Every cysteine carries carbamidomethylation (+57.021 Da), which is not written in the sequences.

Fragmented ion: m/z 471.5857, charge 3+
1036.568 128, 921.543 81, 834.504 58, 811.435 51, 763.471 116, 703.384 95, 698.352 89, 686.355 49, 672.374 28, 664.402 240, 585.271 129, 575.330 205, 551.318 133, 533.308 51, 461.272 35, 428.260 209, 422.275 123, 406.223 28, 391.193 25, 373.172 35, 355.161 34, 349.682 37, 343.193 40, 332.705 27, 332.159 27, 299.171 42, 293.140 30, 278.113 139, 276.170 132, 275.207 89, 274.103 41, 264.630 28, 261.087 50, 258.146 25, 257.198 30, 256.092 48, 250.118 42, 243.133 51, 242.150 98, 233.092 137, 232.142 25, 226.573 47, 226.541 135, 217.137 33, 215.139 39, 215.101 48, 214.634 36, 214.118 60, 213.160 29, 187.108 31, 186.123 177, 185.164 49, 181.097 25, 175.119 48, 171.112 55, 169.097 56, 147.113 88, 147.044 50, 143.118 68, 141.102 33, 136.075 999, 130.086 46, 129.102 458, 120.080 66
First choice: YNVDSAVLEFKK
Certainty: 99%
Modified residues: none | Theoretical neutral mass: 1411.7347 Da | Precursor error: +0.4 ppm | Matched intensity: 68% | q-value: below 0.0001 | Taxon: Fervidobacterium pennivorans | Residues whose order the peaks leave open: Y1-N2
Interpreted peaks: immonium F at 120.08 | y1-H2O at 129.10 | y1-NH3 at 130.09 | immonium Y at 136.08 | internal AV-CO at 143.12 | y1 at 147.11 | internal AV at 171.11 | internal VL-CO at 185.16 | internal NV-CO at 186.12 | internal VD-CO at 187.11 | internal VL at 213.16 | internal NV at 214.12 | internal VD at 215.10 | internal LE-CO at 215.14 | internal LE at 243.13 | a2 at 250.12 | internal DSA-H2O at 256.09 | y2-H2O at 257.20 | internal SAV at 258.15 | b2-NH3 at 261.09 | internal DSA at 274.10 | y2 at 275.21 | internal FK at 276.17 | b2 at 278.11 | y5 2+ at 332.71 | internal VDSA at 373.17 | y3 at 422.28 | y8 2+ at 461.27 | y4-H2O at 533.31 | y4 at 551.32 | y5 at 664.40 | y6 at 763.47 | y7 at 834.50 | y8 at 921.54 | y9 at 1036.57

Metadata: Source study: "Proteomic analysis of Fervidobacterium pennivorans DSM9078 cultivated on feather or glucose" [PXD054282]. The sample analysed here came from Fervidobacterium pennivorans DSM 9078. Sample details: strain: DSM 9078; genome: CP003260. The digestion used trypsin. The measurements were made on Orbitrap Exploris 480.